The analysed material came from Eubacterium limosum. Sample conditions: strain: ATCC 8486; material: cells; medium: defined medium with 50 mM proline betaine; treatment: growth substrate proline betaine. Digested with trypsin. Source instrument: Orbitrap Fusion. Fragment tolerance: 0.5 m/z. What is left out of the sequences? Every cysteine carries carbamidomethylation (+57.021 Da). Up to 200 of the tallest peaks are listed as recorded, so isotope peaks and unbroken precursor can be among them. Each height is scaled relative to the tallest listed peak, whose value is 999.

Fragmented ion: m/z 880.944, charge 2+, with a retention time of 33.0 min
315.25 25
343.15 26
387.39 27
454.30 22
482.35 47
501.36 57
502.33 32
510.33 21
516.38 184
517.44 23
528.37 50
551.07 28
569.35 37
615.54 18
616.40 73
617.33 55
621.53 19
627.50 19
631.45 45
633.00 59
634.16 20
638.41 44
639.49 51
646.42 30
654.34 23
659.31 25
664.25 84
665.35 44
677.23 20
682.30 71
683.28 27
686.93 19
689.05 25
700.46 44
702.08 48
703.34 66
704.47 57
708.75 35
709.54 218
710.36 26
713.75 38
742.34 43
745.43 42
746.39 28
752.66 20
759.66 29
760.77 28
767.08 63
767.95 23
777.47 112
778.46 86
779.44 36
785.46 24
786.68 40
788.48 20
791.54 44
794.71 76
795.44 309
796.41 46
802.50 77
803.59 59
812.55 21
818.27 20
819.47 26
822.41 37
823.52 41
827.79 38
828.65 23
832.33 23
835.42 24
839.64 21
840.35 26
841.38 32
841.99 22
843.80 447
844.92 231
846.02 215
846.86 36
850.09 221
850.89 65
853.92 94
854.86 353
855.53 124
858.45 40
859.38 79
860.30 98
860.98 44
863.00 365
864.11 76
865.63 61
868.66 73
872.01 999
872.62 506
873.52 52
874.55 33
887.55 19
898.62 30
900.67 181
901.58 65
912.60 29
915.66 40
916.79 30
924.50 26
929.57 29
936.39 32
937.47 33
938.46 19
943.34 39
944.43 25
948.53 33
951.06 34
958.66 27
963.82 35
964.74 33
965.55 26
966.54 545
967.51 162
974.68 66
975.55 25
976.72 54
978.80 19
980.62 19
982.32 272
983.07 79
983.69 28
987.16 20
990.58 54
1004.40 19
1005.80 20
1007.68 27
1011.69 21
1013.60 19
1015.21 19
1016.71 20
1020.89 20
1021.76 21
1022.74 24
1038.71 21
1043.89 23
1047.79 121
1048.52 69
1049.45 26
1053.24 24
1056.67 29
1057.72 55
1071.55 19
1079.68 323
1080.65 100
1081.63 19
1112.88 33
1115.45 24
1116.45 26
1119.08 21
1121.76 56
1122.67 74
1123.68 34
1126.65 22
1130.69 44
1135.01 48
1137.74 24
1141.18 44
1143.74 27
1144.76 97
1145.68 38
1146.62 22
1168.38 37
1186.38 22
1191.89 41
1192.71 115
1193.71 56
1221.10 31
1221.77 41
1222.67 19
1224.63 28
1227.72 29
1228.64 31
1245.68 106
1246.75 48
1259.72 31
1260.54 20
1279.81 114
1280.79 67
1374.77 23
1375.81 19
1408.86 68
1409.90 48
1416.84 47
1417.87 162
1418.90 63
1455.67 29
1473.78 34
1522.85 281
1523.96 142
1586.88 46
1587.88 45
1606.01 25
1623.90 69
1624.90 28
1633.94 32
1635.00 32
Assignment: HTNESLISTFDEVLR - very strong
Matched intensity: 34%
Backbone bonds with an ion: 12 of 14
Neutral mass: 1759.873 Da
Annotation: 387.39 (y3 +VLR); 516.38 (y4 +E); 631.45 (y5 +D); 966.54 (y8 +STF); 1079.68 (y9 +I); 1192.71 (y10 +L); 1279.81 (y11 +S); 1408.86 (y12 +E); 1522.85 (y13 +N); 1623.90 (y14 +T); 482.35 (b4); 569.35 (b5 +S); 682.30 (b6 +L); 795.44 (b7 +I); 1130.69 (b10 +STF); 1245.68 (b11 +D); 1374.77 (b12 +E); 1473.78 (b13 +V); 1586.88 (b14 +L); 948.53 (y8-H2O); 664.25 (b6-H2O); 777.47 (b7-H2O); 1228.64 (b11-NH3); 454.30 (a4); 654.34 (a6); 872.01 (p-H2O++); 517.44 (y4 isotope); 683.28 (b6 isotope); 796.41 (b7 isotope); 967.51 (y8 isotope); 1080.65 (y9 isotope); 1193.71 (y10 isotope); 1246.75 (b11 isotope); 1280.79 (y11 isotope); 1375.81 (b12 isotope); 1409.90 (y12 isotope); 1523.96 (y13 isotope); 1587.88 (b14 isotope); 1624.90 (y14 isotope)